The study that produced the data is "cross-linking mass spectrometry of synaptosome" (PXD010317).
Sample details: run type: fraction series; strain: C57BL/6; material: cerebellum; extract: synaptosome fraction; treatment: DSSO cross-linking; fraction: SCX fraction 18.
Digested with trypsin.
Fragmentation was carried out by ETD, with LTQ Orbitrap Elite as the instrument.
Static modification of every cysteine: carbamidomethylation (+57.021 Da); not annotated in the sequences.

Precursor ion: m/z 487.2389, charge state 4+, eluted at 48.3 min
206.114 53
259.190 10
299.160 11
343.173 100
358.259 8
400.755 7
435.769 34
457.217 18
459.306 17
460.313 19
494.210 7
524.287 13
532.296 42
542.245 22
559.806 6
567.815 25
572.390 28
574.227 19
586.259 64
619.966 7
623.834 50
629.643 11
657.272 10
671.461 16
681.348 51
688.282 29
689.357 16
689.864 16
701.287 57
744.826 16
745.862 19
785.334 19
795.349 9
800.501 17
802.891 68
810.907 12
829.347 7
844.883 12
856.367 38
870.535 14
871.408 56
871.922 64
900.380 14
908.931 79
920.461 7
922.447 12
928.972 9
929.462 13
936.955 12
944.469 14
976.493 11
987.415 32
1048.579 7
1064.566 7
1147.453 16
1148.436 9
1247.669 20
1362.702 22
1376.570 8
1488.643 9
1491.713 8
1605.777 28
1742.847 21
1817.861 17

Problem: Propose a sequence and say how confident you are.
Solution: STHNEDQASCEVLTVKK
Match confidence: firm, 99%

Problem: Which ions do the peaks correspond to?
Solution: z(2) 259.190 | z(3) 358.259 | z(4) 459.306 | z(5) 572.390 | z(6) 671.461 | z(7) 800.501 | z(7)^2 400.755 | z(9)^2 524.287 | z(10)^2 559.806 | z(11)^2 623.834 | z(12)^2 681.348 | z(14)^2 802.891 | c(2) 206.114 | c(3) 343.173 | c(4) 457.217 | c(5) 586.259 | c(6) 701.287 | c(7) 829.347 | c(8) 900.380 | c(9) 987.415 | c(9)^2 494.210 | c(10) 1147.453 | c(10)^2 574.227 | c(12)^2 688.282 | c(13) 1488.643 | c(13)^2 744.826 | c(14)^2 795.349 | c(15)^2 844.883 | c(16)^2 908.931 | z(4)+1 460.313 | z(9)+1 1048.579 | z(11)+1 1247.669 | z(12)+1 1362.702 | z(14)+1 1605.777 | z(15)+1 1742.847